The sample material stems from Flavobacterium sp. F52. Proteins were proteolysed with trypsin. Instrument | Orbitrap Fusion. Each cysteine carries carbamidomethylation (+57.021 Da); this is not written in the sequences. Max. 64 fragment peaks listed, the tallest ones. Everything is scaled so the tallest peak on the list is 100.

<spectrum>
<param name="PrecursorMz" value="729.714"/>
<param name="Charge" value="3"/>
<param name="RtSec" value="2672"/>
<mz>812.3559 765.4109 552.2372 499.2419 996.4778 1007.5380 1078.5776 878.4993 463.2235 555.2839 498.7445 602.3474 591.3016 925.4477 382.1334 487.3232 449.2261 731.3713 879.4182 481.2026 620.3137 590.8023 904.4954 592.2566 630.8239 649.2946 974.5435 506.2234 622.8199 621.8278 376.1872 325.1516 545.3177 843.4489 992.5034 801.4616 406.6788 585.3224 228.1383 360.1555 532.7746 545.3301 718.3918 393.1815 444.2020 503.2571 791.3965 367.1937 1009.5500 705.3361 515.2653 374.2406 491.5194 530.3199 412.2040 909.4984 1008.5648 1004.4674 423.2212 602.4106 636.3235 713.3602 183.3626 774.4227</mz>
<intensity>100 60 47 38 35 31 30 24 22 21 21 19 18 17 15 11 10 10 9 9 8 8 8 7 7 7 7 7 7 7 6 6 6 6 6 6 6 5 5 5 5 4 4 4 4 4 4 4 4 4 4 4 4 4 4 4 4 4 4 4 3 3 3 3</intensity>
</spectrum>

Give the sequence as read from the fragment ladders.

The precursor at m/z 729.714, charge 3+, has a neutral mass of 2186.120 Da.

y series, C-terminal end first, starting from the mass of water plus a proton (19.018):
y? 374.2406: +355.2228 = a gap of unknown composition
y? 487.3232: +113.0826 = L/I
y? 602.3474: +115.0242 = D
y? 765.4109: +163.0635 = Y
y? 878.4993: +113.0884 = L/I
y? 1007.5380: +129.0387 = E
y? 1078.5776: +71.0396 = A
Going from the last y ion to the whole peptide (MH+): 1108.55 = a gap of unknown composition

b series, N-terminal residue first, counted from a proton (1.007):
b? 382.1334: +381.1261 = a gap of unknown composition
b? 481.2026: +99.0692 = V
b? 552.2372: +71.0346 = A
b? 649.2946: +97.0574 = P
b? 812.3559: +163.0613 = Y
b? 925.4477: +113.0918 = L/I
b? 996.4778: +71.0301 = A

b 996.4778 plus y 1078.5776 differs from the neutral mass plus two protons by 113.08 = L/I

Result: [381.1261]VAPYLALAELYDL[355.2228], incomplete where a mass is shown. Read L as L or I.

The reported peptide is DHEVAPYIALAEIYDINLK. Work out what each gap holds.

381.1261: DHE, 381.128 by calculation
355.2228: NLK, 355.222 by calculation
Total: 2186.126 Da calculated, 2186.120 Da from the precursor.

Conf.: firm
Labelled peaks: 812.3559 is b7, 765.4109 is y6, 552.2372 is b5, 996.4778 is b9, 1007.5380 is y8, 1078.5776 is y9, 878.4993 is y7, 463.2235 is b8^2, 555.2839 is b10^2, 498.7445 is b9^2, 602.3474 is y5, 925.4477 is b8, 382.1334 is b3, 487.3232 is y4, 481.2026 is b4, 590.8023 is b11^2, 649.2946 is b6, 506.2234 is internal YDIN, 325.1516 is b6^2, 406.6788 is b7^2, 585.3224 is y5-NH3, 374.2406 is y3